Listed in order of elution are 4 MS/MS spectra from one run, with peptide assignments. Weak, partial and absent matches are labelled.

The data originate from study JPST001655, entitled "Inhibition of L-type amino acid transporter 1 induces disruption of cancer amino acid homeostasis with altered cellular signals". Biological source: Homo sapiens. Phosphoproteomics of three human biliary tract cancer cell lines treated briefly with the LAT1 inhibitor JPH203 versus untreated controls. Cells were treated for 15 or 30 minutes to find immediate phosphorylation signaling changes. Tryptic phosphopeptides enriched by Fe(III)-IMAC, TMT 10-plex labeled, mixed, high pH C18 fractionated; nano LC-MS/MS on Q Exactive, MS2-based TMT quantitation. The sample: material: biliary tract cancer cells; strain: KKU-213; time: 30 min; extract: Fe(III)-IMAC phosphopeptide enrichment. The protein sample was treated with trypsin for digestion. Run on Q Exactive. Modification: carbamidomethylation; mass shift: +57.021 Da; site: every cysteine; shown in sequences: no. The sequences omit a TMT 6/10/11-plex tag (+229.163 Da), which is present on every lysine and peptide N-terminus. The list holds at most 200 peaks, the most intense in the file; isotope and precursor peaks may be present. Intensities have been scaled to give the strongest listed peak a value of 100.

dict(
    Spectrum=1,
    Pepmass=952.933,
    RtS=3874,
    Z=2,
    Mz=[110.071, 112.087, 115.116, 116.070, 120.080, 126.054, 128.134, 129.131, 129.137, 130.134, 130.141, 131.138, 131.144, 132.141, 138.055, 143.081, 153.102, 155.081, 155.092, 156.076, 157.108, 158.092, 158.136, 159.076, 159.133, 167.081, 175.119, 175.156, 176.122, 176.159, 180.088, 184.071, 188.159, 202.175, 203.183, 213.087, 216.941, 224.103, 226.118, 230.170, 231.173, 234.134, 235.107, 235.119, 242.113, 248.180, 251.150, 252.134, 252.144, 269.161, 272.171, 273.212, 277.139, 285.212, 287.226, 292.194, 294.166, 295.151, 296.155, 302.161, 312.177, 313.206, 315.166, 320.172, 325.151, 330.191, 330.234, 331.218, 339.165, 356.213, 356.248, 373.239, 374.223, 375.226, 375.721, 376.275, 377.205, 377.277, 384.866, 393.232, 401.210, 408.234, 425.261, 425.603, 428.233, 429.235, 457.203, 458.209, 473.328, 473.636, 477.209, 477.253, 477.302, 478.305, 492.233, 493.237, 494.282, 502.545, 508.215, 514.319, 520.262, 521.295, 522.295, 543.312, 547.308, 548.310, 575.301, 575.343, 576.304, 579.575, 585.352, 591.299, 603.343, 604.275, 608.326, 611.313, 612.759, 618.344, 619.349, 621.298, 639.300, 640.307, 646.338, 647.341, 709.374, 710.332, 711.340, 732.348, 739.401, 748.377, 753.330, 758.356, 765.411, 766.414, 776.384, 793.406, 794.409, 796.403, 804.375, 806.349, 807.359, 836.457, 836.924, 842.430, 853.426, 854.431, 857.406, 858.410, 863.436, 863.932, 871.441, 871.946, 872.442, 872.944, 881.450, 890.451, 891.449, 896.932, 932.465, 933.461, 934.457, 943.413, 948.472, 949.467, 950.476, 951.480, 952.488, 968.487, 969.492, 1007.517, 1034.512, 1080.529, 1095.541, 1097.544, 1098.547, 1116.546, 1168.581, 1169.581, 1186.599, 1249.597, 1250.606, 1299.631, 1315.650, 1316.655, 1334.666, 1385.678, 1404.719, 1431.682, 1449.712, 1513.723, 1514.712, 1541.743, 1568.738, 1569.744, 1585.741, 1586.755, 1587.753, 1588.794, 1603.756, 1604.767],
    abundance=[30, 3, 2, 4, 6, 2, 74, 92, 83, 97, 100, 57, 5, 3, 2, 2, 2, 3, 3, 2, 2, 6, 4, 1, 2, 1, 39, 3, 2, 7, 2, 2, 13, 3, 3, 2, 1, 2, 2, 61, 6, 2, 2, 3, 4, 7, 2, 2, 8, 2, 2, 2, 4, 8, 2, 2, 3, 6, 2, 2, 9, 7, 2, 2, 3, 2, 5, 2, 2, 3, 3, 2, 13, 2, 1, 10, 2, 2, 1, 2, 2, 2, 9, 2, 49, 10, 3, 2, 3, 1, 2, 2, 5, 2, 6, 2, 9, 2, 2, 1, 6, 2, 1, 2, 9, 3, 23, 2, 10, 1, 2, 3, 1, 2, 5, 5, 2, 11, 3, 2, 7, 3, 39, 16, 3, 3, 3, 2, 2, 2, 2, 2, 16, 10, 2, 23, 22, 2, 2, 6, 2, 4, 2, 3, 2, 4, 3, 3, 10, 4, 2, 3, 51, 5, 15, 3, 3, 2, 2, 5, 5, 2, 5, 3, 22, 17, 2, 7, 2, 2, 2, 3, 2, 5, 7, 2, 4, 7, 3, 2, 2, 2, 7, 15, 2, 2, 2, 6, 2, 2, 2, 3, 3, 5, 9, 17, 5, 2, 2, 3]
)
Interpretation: M[+15.9949]DFAFPGSTNS[+79.9663]LHR
Match probability: 98%
Matched peaks: 175.12 is y(1), 312.18 is y(2), 425.26 is y(3), 377.21 is b(1), 492.23 is b(2), 639.30 is b(3), 710.33 is b(4), 857.41 is b(5), 157.11 is y(1)-H2O, 158.09 is y(1)-NH3, 294.17 is y(2)-H2O, 295.15 is y(2)-NH3, 408.23 is y(3)-NH3, 494.28 is y(4)-H3PO4, 608.33 is y(5)-H3PO4, 709.37 is y(6)-H3PO4, 796.40 is y(7)-H3PO4, 853.43 is y(8)-H3PO4, 950.48 is y(9)-H3PO4, 1097.54 is y(10)-H3PO4, 1168.58 is y(11)-H3PO4, 1315.65 is y(12)-H3PO4, 428.23 is b(2)-CH4SO, 575.30 is b(3)-CH4SO, 646.34 is b(4)-CH4SO, 793.41 is b(5)-CH4SO, 1034.51 is b(8)-CH4SO, 1249.60 is b(10)-CH4SO, 224.10 is int(PGS-H2O), 242.11 is int(PGS), 457.20 is int(PGSTN), 110.07 is imm. H, 112.09 is imm. R-NH3, 120.08 is imm. F, 230.17 is whole tag, 128.13 is reporter ion, 129.13 is reporter ion, 129.14 is reporter ion, 130.13 is reporter ion, 130.14 is reporter ion, 131.14 is reporter ion, 131.14 is reporter ion, 132.14 is reporter ion iso1, 176.12 is y(1) iso1, 231.17 is whole tag iso1, 296.16 is y(2)-NH3 iso1, 429.24 is b(2)-CH4SO iso1, 458.21 is int(PGSTN) iso1, 493.24 is b(2) iso1, 576.30 is b(3)-CH4SO iso1, 640.31 is b(3) iso1, 647.34 is b(4)-CH4SO iso1, 794.41 is b(5)-CH4SO iso1, 858.41 is b(5) iso1, 951.48 is y(9)-H3PO4 iso1, 952.49 is y(9)-H3PO4 iso2, 1250.61 is b(10)-CH4SO iso1

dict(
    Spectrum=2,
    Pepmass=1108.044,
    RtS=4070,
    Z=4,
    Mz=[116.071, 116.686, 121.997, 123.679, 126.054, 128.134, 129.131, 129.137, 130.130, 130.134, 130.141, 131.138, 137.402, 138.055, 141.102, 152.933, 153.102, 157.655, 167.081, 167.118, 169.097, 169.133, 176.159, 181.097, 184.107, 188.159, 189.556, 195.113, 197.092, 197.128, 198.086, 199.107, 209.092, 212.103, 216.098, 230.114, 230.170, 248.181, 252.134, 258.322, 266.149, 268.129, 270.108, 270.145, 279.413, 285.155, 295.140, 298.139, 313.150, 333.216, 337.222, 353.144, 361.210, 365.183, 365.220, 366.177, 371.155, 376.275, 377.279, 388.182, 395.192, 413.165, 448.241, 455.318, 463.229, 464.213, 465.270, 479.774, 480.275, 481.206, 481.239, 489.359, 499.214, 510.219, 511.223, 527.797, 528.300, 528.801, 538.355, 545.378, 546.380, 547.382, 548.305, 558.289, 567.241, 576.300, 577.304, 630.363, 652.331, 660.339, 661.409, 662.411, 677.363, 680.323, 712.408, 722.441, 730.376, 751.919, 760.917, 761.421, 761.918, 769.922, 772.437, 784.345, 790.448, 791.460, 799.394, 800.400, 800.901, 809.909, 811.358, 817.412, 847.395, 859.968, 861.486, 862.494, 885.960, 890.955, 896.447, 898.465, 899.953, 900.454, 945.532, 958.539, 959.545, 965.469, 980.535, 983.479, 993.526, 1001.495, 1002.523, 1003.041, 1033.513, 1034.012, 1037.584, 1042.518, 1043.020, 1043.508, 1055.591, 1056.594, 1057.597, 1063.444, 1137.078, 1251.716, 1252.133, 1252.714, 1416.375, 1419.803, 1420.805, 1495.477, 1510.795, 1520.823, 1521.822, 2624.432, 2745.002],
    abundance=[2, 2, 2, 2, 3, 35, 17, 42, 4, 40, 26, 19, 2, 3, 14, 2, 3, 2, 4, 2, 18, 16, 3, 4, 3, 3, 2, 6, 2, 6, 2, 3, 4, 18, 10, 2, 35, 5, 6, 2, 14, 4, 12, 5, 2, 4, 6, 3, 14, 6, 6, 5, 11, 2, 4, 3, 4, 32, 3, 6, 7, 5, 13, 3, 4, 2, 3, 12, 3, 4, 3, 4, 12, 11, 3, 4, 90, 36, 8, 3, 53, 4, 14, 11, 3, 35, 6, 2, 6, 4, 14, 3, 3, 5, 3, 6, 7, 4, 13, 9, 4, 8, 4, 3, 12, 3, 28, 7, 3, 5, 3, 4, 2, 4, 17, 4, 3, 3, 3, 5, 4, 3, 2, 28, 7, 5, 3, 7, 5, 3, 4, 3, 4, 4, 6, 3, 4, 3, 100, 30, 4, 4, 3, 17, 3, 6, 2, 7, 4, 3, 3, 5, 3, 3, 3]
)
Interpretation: MSQPGSPSPKT[+79.9663]PTPSTPGDTQPNT[+79.9663]PAPVPPAEDGIK
Match probability: 25%
Competing matches: MSQPGSPSPKT[+79.9663]PTPST[+79.9663]PGDTQPNTPAPVPPAEDGIK [10%]; MSQPGSPSPKT[+79.9663]PT[+79.9663]PSTPGDTQPNTPAPVPPAEDGIK [10%]; MSQPGSPS[+79.9663]PKTPTPSTPGDTQPNT[+79.9663]PAPVPPAEDGIK [10%]; another sequence or form [45%]
Same sequence; the site is what is uncertain.
Matched peaks for the leading candidate: 376.28 is y(1), 489.36 is y(2), 546.38 is y(3), 661.41 is y(4), 790.45 is y(5), 861.49 is y(6), 958.54 is y(7), 479.77 is y(7)++, 1055.59 is y(8), 528.30 is y(8)++, 1251.72 is y(10), 1419.80 is y(12), 361.21 is b(1), 448.24 is b(2), 576.30 is b(3), 730.38 is b(5), 817.41 is b(6), 1001.50 is b(8), 772.44 is y(5)-H2O, 1037.58 is y(8)-H2O, 751.92 is y(13)-H3PO4++, 558.29 is b(3)-H2O, 799.39 is b(6)-H2O, 896.45 is b(7)-H2O, 983.48 is b(8)-H2O, 769.92 is b(11)-H3PO4++, 809.91 is b(11)-H2O++, 333.22 is a(1), 548.31 is a(3), 141.10 is int(PA-CO), 167.12 is int(PP-CO), 169.10 is int(PA), 169.13 is int(PV-CO), 181.10 is int(PT-H2O), 184.11 is int(PN-CO), 195.11 is int(PP), 197.13 is int(PV), 198.09 is int(SQ-H2O), 199.11 is int(PT), 212.10 is int(PN), 216.10 is int(SQ), 230.11 is int(TQ), 266.15 is int(PAP), 270.11 is int(PGD), 295.14 is int(SQP-H2O), 298.14 is int(PAE), 313.15 is int(SQP), 365.22 is int(PAPV), 371.16 is int(TPGD), 395.19 is int(PPAE), 413.17 is int(PAED), 455.32 is int(PK), 499.21 is int(PGDTQ), 510.22 is int(PPAED), 567.24 is int(PPAEDG), 230.17 is whole tag, 128.13 is reporter ion, 129.13 is reporter ion, 129.14 is reporter ion, 130.13 is reporter ion, 130.13 is reporter ion, 130.14 is reporter ion, 131.14 is reporter ion, 377.28 is y(1) iso1, 480.28 is y(7)++ iso1, 511.22 is int(PPAED) iso1, 528.80 is y(8)++ iso1, 547.38 is y(3) iso1, 577.30 is b(3) iso1, 662.41 is y(4) iso1, 800.40 is b(6)-H2O iso1, 862.49 is y(6) iso1, 959.55 is y(7) iso1, 1056.59 is y(8) iso1, 1057.60 is y(8) iso2, 1252.71 is y(10) iso1, 1420.81 is y(12) iso1

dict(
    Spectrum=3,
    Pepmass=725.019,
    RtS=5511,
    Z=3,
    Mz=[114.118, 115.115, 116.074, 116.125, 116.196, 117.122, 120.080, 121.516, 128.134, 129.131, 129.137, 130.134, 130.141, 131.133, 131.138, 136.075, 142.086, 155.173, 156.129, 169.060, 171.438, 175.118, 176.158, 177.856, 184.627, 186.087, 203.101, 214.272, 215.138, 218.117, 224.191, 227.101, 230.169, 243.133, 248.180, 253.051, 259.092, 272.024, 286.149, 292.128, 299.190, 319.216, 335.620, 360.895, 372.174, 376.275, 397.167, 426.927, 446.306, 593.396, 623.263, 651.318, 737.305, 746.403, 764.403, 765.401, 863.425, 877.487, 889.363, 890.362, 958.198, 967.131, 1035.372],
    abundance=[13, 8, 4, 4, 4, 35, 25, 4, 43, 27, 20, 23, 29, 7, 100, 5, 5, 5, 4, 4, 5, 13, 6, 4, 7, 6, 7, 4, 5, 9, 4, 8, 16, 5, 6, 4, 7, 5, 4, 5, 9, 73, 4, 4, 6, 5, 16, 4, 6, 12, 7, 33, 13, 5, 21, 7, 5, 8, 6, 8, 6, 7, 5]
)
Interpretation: S[+79.9663]PENSTLEEILGQYQR
Match probability: 90%
Matched peaks: 175.12 is y(1), 651.32 is y(5), 764.40 is y(6), 877.49 is y(7), 397.17 is b(1), 623.26 is b(3), 737.31 is b(4), 286.15 is y(2)-NH3, 372.17 is int(LEE), 136.08 is imm. Y, 230.17 is whole tag, 128.13 is reporter ion, 129.13 is reporter ion, 129.14 is reporter ion, 130.13 is reporter ion, 130.14 is reporter ion, 131.13 is reporter ion, 131.14 is reporter ion, 765.40 is y(6) iso1

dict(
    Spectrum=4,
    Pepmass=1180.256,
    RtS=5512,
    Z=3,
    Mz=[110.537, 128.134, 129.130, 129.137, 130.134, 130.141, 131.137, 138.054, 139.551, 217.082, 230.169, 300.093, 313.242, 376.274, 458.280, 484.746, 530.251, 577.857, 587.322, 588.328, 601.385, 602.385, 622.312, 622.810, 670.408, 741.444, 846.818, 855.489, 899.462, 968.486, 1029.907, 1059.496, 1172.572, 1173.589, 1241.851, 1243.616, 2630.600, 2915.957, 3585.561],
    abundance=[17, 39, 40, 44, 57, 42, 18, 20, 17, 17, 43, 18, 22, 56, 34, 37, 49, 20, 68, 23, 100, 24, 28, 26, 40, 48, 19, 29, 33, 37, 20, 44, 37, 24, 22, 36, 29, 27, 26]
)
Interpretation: VEEPSQCLASGTAISELIIEDNNAS[+79.9663]PQK
Match probability: 90%
Matched peaks: 376.27 is y(1), 601.39 is y(3), 458.28 is b(2), 587.32 is b(3), 899.46 is b(6), 1059.50 is b(7), 1172.57 is b(8), 1243.62 is b(9), 670.41 is y(4)-H3PO4, 741.44 is y(5)-H3PO4, 855.49 is y(6)-H3PO4, 217.08 is int(SE), 230.17 is whole tag, 128.13 is reporter ion, 129.13 is reporter ion, 129.14 is reporter ion, 130.13 is reporter ion, 130.14 is reporter ion, 131.14 is reporter ion, 588.33 is b(3) iso1, 602.39 is y(3) iso1